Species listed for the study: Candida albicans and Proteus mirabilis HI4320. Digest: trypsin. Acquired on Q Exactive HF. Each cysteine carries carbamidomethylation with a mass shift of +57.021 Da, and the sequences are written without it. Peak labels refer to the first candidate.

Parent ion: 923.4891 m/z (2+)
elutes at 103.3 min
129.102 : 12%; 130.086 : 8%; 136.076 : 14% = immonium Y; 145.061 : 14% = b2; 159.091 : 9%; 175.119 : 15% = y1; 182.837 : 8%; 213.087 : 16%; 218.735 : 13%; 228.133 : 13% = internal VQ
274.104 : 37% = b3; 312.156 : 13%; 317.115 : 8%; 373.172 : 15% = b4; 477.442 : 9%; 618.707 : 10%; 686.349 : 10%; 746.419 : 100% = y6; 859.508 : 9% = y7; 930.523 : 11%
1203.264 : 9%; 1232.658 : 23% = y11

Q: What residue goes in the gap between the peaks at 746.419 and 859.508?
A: The gap is 113.089, which matches leucine or isoleucine (L/I), residue mass 113.084.

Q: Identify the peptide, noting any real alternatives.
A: SGEVQITNSAIPPTLYR 99%